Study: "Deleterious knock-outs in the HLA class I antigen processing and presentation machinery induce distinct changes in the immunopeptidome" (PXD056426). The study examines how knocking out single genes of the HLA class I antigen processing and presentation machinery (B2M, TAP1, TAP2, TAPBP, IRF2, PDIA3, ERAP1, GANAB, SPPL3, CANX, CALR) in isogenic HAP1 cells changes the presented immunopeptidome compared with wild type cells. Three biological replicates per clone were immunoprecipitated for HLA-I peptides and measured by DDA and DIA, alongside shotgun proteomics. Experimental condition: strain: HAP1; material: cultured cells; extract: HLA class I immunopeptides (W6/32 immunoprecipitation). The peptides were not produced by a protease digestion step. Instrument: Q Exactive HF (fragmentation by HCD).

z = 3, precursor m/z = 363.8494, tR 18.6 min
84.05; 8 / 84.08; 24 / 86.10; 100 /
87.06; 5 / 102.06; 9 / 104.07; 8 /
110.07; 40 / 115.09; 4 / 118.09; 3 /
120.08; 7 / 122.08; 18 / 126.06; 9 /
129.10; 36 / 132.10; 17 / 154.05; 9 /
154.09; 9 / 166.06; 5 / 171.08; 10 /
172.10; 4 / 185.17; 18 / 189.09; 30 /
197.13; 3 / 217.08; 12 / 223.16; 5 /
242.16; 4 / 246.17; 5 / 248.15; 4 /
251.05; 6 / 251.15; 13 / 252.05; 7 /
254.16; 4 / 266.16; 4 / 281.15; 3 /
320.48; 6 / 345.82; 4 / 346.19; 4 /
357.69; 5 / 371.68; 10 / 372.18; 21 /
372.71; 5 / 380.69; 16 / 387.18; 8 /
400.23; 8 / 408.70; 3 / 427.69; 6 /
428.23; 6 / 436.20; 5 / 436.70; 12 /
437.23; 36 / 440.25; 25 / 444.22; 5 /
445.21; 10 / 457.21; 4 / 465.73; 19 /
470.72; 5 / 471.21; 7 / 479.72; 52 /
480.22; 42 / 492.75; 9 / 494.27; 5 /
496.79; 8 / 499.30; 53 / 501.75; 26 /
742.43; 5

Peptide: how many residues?
It contains 9 residues.

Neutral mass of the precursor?
Multiplying (m/z − 1.00728) by 3 gives a neutral mass of 1088.526 Da.

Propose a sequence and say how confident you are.
SEERDRANL
Estimated confidence: 0.99

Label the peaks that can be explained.
immonium E-H2O: 84.05
immonium L/I: 86.10
immonium N: 87.06
immonium E: 102.06
y1: 132.10
a2: 189.09
b2: 217.08
y6 2+: 372.71
b6 2+: 387.18
y7-H2O 2+: 428.23
y7 2+: 437.23
b8-H2O 2+: 470.72
b8-NH3 2+: 471.21
b8 2+: 479.72
y8-H2O 2+: 492.75
y8 2+: 501.75

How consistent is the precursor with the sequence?
The deviation from the calculated m/z of 363.8476 is +4.9 ppm.

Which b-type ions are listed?
b2, b6 and b8.